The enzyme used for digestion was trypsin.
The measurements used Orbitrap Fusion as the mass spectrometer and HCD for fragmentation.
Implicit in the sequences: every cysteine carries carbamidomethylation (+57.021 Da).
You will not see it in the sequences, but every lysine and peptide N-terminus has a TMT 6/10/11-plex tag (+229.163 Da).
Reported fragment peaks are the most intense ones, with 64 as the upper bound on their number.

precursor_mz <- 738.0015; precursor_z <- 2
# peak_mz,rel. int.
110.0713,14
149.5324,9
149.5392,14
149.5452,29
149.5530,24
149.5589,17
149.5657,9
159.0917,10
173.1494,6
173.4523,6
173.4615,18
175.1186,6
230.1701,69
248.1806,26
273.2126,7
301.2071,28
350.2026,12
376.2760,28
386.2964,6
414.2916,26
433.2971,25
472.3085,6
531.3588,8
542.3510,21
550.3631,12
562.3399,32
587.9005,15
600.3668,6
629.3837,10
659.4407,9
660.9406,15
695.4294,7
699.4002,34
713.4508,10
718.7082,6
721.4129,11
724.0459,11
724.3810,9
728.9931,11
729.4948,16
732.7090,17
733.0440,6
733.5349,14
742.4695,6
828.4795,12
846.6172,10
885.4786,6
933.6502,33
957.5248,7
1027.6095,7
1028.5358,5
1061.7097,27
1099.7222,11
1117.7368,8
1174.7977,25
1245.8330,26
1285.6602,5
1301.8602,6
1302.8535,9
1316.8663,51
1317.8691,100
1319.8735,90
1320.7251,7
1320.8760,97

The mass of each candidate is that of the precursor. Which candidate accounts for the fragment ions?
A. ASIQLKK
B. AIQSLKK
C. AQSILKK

AIQSLKK, option B. Match counts for b and y ions: 10 for A, 15 for B and 10 for C.

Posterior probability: 0.99
Identified fragments: 230.1701 = whole tag; 273.2126 = a1; 301.2071 = b1; 376.2760 = y1; 386.2964 = a2; 414.2916 = b2; 531.3588 = y5++; 542.3510 = b3; 550.3631 = b6++; 587.9005 = y6++; 629.3837 = b4; 728.9931 = p-H2O++; 729.4948 = p-H2O++ isotope; 733.5349 = y2; 742.4695 = b5; 846.6172 = y3; 933.6502 = y4; 1061.7097 = y5; 1099.7222 = b6; 1174.7977 = y6